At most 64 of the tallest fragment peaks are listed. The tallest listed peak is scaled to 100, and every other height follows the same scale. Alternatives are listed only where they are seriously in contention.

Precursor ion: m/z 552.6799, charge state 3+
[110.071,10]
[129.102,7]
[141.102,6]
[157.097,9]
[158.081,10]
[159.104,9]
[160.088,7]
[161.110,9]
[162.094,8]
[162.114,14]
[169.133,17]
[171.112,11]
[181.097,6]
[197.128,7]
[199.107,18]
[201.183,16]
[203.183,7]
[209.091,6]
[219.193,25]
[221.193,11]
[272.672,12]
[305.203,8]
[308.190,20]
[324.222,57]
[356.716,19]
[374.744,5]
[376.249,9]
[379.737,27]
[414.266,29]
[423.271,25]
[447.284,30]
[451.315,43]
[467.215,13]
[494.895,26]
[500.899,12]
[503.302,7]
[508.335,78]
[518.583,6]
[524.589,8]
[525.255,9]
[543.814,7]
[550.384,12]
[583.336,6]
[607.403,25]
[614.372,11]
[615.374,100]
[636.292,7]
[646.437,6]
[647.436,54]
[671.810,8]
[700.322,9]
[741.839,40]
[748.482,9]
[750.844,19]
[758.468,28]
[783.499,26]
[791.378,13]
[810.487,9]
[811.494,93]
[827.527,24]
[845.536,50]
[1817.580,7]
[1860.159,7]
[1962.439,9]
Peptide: (itraq8)-AAPAPVPTPVK(itraq8)
Match probability: 0.99
Elemental formula: C63[13C]14H130N18[15N]2O19 | Theoretical neutral mass: 1655.0232 Da | Mass error: -3.2 ppm | Precursor neutral mass: 1655.018 Da | Order not shown by the fragments: P3-A4, P5-V6
Assigned peaks:
y1 +K(itraq8): 451.315
y2 +V: 550.384
y3 +P: 647.436
y3 2+: 324.222
y4 +T: 748.482
y4 2+: 374.744
y5 +P: 845.536
y5 2+: 423.271
b1 +(itraq8)-A: 376.249
b2 +A: 447.284
b4 +PA: 615.374
b6 +PV: 811.494
y5-H2O: 827.527
y5-H2O 2+: 414.266
a6: 783.499
int. PV-CO: 169.133
int. PT-CO: 171.112
int. PT-H2O: 181.097
int. PV: 197.128
int. PT: 199.107

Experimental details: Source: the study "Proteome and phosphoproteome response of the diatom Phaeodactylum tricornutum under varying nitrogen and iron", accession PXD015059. The sample comes from Phaeodactylum tricornutum. Conditions of this sample: material: cells; fraction: fraction 4. The measurements were made on LTQ Orbitrap Velos.